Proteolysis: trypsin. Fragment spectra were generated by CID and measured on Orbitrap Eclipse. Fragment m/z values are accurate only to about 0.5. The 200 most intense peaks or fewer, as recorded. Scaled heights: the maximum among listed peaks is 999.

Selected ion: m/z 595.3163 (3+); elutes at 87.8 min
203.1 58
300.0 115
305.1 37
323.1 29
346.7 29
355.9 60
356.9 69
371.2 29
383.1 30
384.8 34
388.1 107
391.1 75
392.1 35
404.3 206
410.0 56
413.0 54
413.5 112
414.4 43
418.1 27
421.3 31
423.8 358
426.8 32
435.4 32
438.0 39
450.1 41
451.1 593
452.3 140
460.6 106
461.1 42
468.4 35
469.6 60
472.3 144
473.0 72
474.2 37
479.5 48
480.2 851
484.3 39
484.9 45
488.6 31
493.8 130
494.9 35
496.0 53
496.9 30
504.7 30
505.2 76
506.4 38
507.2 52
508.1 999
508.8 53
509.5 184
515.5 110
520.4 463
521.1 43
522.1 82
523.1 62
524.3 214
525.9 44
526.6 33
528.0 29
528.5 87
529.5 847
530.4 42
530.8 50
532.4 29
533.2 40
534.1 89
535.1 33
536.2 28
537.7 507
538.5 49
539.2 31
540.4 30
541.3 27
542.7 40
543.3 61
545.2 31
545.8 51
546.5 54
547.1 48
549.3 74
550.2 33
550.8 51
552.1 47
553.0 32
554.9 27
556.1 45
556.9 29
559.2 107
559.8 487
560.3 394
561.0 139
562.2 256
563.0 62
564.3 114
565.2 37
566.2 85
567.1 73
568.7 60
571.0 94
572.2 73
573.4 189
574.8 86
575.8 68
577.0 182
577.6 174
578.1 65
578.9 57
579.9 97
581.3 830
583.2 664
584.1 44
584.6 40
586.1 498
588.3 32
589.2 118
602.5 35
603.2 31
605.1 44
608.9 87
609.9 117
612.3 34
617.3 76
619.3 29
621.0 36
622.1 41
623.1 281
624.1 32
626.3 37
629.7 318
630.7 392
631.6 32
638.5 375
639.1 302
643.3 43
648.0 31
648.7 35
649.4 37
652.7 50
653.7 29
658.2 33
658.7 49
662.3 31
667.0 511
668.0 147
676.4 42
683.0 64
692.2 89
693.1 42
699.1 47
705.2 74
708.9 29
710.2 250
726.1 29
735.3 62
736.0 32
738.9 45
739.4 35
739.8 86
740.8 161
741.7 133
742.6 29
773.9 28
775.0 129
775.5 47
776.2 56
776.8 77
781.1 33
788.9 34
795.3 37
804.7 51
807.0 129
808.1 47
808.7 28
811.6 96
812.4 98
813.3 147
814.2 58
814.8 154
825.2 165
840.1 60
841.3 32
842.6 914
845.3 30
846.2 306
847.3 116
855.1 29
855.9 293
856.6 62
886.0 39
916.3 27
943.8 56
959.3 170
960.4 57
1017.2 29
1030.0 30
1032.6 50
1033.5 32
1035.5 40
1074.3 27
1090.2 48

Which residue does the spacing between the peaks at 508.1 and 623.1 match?
A difference of 115.0 is observed; it matches aspartate (D), residue mass 115.0.

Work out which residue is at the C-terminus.
That is lysine (K).

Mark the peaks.
508.1 -> y2 | 480.2 -> b6 2+ | 581.3 -> b8 2+ | 451.1 -> y1 | 667.0 -> b10 2+ | 537.7 -> b7 2+ | 638.5 -> b9 2+ | 423.8 -> b5 2+ | 629.7 -> b9-H2O 2+ | 846.2 -> b5 | 623.1 -> y3 | 710.2 -> y4 | 959.3 -> b6 | 825.2 -> y5 | 589.2 -> parent-H2O 3+ | 847.3 -> b5 13C | 413.5 -> y5 2+ | 692.2 -> y4-H2O | 528.5 -> b7-H2O 2+ | 960.4 -> b6 13C | 693.1 -> y4-H2O 13C | 624.1 -> y3 13C | 1074.3 -> b7

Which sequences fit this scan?
  (tmtpro)-SYGYALDSDGK(tmtpro): 99%

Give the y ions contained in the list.
y1, y2, y3, y4 and y5.